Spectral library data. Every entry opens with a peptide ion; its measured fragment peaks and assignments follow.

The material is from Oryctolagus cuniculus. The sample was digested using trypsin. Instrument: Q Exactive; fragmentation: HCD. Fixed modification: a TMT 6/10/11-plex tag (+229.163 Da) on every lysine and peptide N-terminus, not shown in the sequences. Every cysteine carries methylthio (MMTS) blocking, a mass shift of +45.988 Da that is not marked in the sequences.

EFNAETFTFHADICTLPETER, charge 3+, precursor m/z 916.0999
102.055,7%(Imm-E) 110.072,100%(Imm-H) 120.081,66%(Imm-F) 175.119,19%(y1) 181.108,6%(int(HA-CO)) 209.103,10%(int(HA)) 221.128,6% 227.103,4%(int(PE))
230.170,6%(intact tag) 231.113,4% 257.139,4%(int(FH-CO)) 285.134,6%(int(FH)) 324.130,10%(int(HAD)) 332.160,4% 359.212,9%(b1) 405.209,7%(y3)
461.229,5% 506.281,4%(b2) 614.278,10%(y5-NH3) 620.324,11%(b3) 631.304,15%(y5) 691.361,14%(b4) 727.353,4%(b10^2+) 744.389,5%(y6)
792.409,4%(a5) 820.401,26%(b5) 820.884,7% 845.436,6%(y7) 903.441,9%(b6-H2O) 921.451,18%(b6) 994.434,12%(y8) 1068.520,8%(b7)
1107.517,13%(y9) 1151.557,9%(b8-H2O) 1169.568,9%(b8) 1222.544,13%(y10) 1293.581,19%(y11) 1298.628,4%(b9-H2O) 1316.638,4%(b9) 1430.640,6%(y12)
Reliability: 0.99

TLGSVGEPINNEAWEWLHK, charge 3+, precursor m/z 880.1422
102.055,18%(Imm-E) 110.072,15%(Imm-H) 159.092,53%(Imm-W) 183.149,21%(int(PI-CO)) 187.071,10%(int(GE)) 211.144,9%(int(PI)) 229.093,14%(int(NN)) 230.170,39%(intact tag)
244.093,6%(int(NE)) 257.170,18%(y2^2+) 258.124,8%(int(AW)) 316.129,11%(int(WE)) 325.186,17%(int(PIN)) 331.217,17%(b1) 356.211,7% 358.136,6%(int(NNE))
376.275,53%(y1) 439.230,11%(int(PINN)) 444.302,14%(b2) 486.274,7% 501.321,9%(b3) 502.208,6%(int(WEW)) 513.335,100%(y2) 560.360,8%(a4)
564.313,6%(y6^2+) 568.273,6%(int(PINNE)) 588.355,25%(b4) 626.418,33%(y3) 659.427,6%(a5) 687.422,25%(b5) 744.445,33%(b6) 812.497,25%(y4)
845.492,18%(a7) 873.488,93%(b7) 941.537,21%(y5) 970.532,6%(b8) 1083.621,10%(b9) 1127.622,8%(y6) 1128.617,11%(y6 isotope) 1197.659,10%(b10)
Reliability: 0.99

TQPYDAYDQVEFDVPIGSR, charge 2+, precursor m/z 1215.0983
136.076,9%(Imm-Y) 158.092,5%(y1-NH3) 175.119,18%(y1) 175.156,6% 176.160,9% 183.149,11% 188.159,6% 230.170,47%(intact tag)
244.093,5%(int(DQ)) 268.165,4%(int(PIG)) 287.191,8% 302.146,9%(y3-NH3) 303.223,19%(a1) 313.207,6% 319.172,7%(y3) 331.217,46%(b1)
348.244,6% 376.150,7%(int(PYD)) 415.250,8% 431.281,20%(a2) 441.266,8%(b2-H2O) 447.188,4%(int(PYDA)) 459.276,49%(b2) 512.281,14%(y5-NH3)
529.309,34%(y5) 628.377,100%(y6) 691.396,6%(a4) 719.392,7%(b4) 743.405,5%(y7) 834.419,34%(b5) 890.472,7%(y8) 905.455,9%(b6)
1019.514,6%(y9) 1183.546,11%(b8) 1246.642,17%(y11) 1311.603,7%(b9) 1595.769,15%(y14) 1710.795,4%(y15) 1801.817,4%(b13) 1970.912,9%(y17)
Reliability: 0.99

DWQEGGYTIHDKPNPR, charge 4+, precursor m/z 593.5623
101.071,15%(Imm-Q) 102.055,30%(Imm-E) 110.072,69%(Imm-H) 136.076,100%(Imm-Y) 143.711,15% 175.119,27%(y1) 230.170,86%(intact tag) 248.180,24%
252.144,39% 272.171,17%(y2) 345.197,41%(b1) 362.225,15% 376.276,34% 381.589,15% 420.765,71%(y5^2+) 483.268,20%(y4)
521.812,15% 531.278,24%(b2) 546.809,55%(y7^2+) 548.303,41% 559.340,17% 563.480,16% 584.317,55% 603.350,26%(y8^2+)
653.872,29%(y9^2+) 659.333,28%(b3) 793.438,21% 810.367,22% 864.578,16% 902.414,27%(b6) 1010.498,25% 1031.519,16%
1413.673,17% 1632.386,17% 1652.210,16% 1654.865,20% 1932.391,19% 2072.335,17% 2080.371,17% 2282.272,17%
Reliability: 0.99

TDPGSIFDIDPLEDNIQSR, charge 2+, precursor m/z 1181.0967
119.060,5% 158.092,3%(y1-NH3) 173.149,3% 175.119,13%(y1) 175.156,3% 176.160,4% 183.149,4%(int(PL-CO)) 188.160,3%
211.144,3%(int(PL)) 230.170,26%(intact tag) 242.113,4%(int(PGS)) 262.151,4%(y2) 287.191,4% 303.223,9%(a1) 331.218,13%(b1) 374.260,9%
390.209,3%(y3) 428.234,4%(b2-H2O) 446.245,100%(b2) 455.213,7%(int(DPLE)) 503.294,3%(y4) 569.257,4%(int(PLEDN)) 600.315,6%(b4) 617.336,38%(y5)
659.356,5%(a5) 669.340,3%(b5-H2O) 687.351,10%(b5) 732.364,8%(y6) 772.439,4%(a6) 800.435,7%(b6) 845.404,3% 1053.533,3%(y9-H2O)
1054.521,4%(y9-NH3) 1062.531,13%(b8) 1071.543,86%(y9) 1175.616,3%(b9) 1186.569,3%(y10) 1290.640,15%(b10) 1299.653,8%(y11) 1915.942,10%(y17)
Reliability: 0.99